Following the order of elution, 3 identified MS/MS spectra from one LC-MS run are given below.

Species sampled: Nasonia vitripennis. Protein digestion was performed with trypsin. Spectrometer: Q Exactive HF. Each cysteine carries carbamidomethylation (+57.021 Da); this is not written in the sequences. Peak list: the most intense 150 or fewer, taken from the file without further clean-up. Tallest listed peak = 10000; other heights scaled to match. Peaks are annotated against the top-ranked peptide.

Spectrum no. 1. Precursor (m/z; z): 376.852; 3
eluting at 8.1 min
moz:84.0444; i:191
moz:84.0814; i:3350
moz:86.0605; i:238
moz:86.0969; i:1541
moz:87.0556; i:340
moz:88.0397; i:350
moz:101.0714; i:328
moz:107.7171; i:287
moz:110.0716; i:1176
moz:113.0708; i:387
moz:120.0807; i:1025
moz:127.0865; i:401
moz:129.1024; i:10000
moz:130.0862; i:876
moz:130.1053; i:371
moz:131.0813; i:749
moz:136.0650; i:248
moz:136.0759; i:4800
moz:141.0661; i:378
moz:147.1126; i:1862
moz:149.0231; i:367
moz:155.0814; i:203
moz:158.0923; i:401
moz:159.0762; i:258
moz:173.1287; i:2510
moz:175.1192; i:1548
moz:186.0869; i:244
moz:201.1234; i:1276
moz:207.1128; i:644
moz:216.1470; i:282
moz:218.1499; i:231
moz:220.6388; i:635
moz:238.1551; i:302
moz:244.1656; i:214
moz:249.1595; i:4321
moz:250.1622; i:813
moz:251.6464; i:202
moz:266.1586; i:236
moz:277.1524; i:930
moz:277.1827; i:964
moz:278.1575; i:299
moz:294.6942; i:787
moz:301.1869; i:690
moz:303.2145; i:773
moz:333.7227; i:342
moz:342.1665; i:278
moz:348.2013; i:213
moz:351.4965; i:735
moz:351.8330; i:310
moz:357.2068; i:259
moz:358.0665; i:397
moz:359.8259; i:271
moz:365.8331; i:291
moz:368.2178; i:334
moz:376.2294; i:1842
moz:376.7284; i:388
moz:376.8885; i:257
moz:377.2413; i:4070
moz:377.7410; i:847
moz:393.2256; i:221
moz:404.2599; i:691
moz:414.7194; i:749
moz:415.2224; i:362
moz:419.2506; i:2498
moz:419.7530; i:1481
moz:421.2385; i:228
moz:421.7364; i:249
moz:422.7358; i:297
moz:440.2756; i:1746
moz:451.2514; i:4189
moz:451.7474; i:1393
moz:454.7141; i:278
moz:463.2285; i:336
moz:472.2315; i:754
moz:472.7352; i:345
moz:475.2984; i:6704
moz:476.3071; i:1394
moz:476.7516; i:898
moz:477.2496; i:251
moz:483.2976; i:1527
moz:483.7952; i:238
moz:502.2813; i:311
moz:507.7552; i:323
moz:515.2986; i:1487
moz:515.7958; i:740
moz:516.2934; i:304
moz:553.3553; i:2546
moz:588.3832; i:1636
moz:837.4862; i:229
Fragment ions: [(84.0814, "immonium K-NH3"), (87.0556, "a1"), (88.0397, "immonium D"), (110.0716, "immonium H"), (120.0807, "immonium F"), (129.1024, "y1-H2O"), (130.0862, "y1-NH3"), (130.1053, "y1-H2O isotope"), (147.1126, "y1"), (158.0923, "a2"), (186.0869, "b2"), (244.1656, "y2"), (301.1869, "y3"), (357.2068, "y6++"), (414.7194, "y7++"), (415.2224, "y7++ isotope"), (463.2285, "y8-H2O++"), (472.2315, "y8++"), (472.7352, "y8++ isotope"), (507.7552, "y9++")]
What it could be:
1. NADDFHKGPK (90%)
Mods: none
Elemental formula: C49H73N15O16
Calculated mass: 1127.5360 Da
Explained intensity: 26%
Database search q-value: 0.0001
Protein: CCHC-type domain-containing protein (A0A7M7Q1B0)
Species: Nasonia vitripennis

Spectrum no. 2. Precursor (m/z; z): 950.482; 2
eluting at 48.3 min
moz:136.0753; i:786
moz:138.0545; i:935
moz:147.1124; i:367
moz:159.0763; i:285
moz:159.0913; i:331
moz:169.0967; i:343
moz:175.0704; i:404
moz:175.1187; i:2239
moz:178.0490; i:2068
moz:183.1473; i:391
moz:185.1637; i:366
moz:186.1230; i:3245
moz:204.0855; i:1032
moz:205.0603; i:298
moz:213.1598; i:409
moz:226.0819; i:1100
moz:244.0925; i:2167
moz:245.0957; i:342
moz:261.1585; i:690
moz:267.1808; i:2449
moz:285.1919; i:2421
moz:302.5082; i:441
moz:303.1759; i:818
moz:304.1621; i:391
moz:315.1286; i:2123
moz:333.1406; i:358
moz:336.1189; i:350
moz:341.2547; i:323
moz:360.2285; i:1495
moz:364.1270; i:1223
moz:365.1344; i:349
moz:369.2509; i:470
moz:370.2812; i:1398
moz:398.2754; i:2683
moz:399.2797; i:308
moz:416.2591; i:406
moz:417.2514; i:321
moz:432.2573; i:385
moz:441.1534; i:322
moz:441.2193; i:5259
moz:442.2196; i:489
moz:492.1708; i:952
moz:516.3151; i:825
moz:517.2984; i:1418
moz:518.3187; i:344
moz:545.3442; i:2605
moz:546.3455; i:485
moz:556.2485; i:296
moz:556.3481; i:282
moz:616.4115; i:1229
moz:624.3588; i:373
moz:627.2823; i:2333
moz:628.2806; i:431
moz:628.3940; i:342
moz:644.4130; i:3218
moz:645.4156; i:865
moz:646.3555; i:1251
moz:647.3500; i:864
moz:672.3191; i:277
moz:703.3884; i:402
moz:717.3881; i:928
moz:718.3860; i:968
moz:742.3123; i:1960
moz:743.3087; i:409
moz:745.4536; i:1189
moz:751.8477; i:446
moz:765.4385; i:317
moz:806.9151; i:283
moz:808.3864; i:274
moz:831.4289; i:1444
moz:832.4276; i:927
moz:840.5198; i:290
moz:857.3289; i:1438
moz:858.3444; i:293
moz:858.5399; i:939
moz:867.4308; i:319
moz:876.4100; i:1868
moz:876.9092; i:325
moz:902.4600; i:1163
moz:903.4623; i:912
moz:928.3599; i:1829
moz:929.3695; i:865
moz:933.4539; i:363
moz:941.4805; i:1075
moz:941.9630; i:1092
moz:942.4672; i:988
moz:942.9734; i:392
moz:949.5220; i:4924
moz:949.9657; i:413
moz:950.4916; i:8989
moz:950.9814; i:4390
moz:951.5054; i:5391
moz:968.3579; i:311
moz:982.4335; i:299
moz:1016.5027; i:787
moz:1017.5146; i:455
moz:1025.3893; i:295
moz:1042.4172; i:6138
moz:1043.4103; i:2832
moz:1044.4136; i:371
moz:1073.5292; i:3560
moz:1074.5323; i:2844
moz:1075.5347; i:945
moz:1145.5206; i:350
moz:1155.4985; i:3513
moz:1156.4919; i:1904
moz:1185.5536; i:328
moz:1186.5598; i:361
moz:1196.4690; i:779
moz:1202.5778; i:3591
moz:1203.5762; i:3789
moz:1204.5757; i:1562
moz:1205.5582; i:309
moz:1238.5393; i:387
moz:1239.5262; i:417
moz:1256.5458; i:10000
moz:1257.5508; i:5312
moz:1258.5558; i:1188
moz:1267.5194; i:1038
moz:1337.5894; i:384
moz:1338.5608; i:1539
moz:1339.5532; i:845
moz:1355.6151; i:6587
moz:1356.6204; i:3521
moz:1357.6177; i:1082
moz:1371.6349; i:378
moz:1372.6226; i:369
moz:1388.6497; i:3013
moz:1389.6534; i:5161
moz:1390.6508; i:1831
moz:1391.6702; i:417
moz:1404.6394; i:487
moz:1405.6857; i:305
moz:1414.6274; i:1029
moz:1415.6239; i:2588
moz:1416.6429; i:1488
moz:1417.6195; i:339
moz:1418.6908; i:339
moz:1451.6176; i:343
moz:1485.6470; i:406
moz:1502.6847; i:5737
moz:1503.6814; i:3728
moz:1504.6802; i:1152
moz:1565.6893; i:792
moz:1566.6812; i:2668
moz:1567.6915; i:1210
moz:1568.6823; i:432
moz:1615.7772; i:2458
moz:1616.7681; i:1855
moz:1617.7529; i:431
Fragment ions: [(169.0967, "b2-NH3"), (175.1187, "y1"), (185.1637, "int. VL-CO"), (186.1230, "b2"), (213.1598, "int. VL"), (261.1585, "int. LF"), (267.1808, "b3-H2O"), (285.1919, "b3"), (304.1621, "y2"), (341.2547, "int. KVL"), (360.2285, "int. VLF"), (370.2812, "a4"), (398.2754, "b4"), (399.2797, "b4 isotope"), (441.2193, "y3"), (442.2196, "y3 isotope"), (545.3442, "b5"), (546.3455, "b5 isotope"), (556.2485, "y4"), (627.2823, "y5"), (628.2806, "y5 isotope"), (644.4130, "b6"), (645.4156, "b6 isotope"), (742.3123, "y6"), (743.3087, "y6 isotope"), (745.4536, "b7"), (751.8477, "y13++"), (808.3864, "y14++"), (857.3289, "y7"), (858.5399, "b8"), (941.4805, "parent-H2O++"), (941.9630, "parent-NH3++"), (942.4672, "parent-NH3++ isotope"), (942.9734, "parent-NH3++ 2nd isotope"), (1025.3893, "y9-NH3"), (1042.4172, "y9"), (1155.4985, "y10"), (1156.4919, "y10 isotope"), (1238.5393, "y11-H2O"), (1239.5262, "y11-NH3"), (1256.5458, "y11"), (1257.5508, "y11 isotope"), (1258.5558, "y11 2nd isotope"), (1355.6151, "y12"), (1356.6204, "y12 isotope"), (1357.6177, "y12 2nd isotope"), (1485.6470, "y13-NH3"), (1502.6847, "y13"), (1503.6814, "y13 isotope"), (1504.6802, "y13 2nd isotope"), (1615.7772, "y14"), (1616.7681, "y14 isotope")]
What it could be:
1. GKVLFVTINADDADHER (99%)
Mods: none
Elemental formula: C82H130N24O28
Calculated mass: 1898.9486 Da
Explained intensity: 47%
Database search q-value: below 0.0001
Protein: Protein disulfide-isomerase (100121753, A0A7M7G6G1)
Species: Nasonia vitripennis

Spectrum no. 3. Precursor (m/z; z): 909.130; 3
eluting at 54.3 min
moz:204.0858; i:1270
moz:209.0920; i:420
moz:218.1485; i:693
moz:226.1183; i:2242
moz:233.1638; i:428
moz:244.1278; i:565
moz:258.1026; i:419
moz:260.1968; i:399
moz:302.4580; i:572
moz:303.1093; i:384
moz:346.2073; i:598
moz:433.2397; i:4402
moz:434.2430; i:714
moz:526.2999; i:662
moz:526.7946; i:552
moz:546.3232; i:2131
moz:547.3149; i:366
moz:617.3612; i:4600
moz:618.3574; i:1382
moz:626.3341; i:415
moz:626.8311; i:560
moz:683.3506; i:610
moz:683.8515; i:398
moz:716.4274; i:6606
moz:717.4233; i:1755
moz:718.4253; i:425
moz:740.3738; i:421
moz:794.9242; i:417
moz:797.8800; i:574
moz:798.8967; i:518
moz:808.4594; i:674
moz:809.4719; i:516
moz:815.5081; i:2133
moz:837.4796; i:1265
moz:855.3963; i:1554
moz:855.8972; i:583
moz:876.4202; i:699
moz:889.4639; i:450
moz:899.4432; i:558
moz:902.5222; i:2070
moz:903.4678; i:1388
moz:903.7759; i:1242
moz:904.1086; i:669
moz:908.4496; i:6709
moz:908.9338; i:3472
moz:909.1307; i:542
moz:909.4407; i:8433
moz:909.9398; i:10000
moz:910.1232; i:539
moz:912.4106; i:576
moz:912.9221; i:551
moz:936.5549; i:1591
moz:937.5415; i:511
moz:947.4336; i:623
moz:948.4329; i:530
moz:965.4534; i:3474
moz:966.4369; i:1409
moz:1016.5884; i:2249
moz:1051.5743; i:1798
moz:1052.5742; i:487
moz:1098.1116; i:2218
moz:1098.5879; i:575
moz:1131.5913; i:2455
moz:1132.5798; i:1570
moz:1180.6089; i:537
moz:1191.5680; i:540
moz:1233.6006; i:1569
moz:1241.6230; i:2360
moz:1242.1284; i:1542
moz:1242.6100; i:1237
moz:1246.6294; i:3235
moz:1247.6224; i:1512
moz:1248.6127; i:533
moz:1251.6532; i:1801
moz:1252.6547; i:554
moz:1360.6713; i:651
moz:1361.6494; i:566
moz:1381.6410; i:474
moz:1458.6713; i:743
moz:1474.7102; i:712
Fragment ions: [(218.1485, "y2"), (226.1183, "b2-H2O"), (244.1278, "b2"), (346.2073, "y3"), (433.2397, "y4"), (434.2430, "y4 isotope"), (526.2999, "b9++"), (546.3232, "y5"), (617.3612, "y6"), (626.3341, "b11++"), (626.8311, "b11++ isotope"), (683.3506, "b12++"), (683.8515, "b12++ isotope"), (716.4274, "y7"), (740.3738, "b13++"), (797.8800, "b14++"), (815.5081, "y8"), (837.4796, "b7"), (855.3963, "b15++"), (855.8972, "b15++ isotope"), (902.5222, "y9"), (903.4678, "parent-NH3+++"), (909.1307, "parent+++"), (912.4106, "b16++"), (936.5549, "b8"), (947.4336, "b17-NH3++"), (1016.5884, "y10"), (1051.5743, "b9"), (1052.5742, "b9 isotope"), (1131.5913, "y11"), (1180.6089, "b10"), (1241.6230, "y23++"), (1242.1284, "y23++ isotope"), (1246.6294, "y12"), (1247.6224, "y12 isotope"), (1251.6532, "b11"), (1252.6547, "b11 isotope"), (1360.6713, "y13"), (1474.7102, "y14")]
What it could be:
1. DKPNRLLVDEANNDDNSVVALSQAK (99%)
Mods: none
Elemental formula: C113H189N35O43
Calculated mass: 2724.3678 Da
Explained intensity: 49%
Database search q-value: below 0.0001
Protein: vesicle-fusing ATPase (A0A7M7G6V3)
Species: Nasonia vitripennis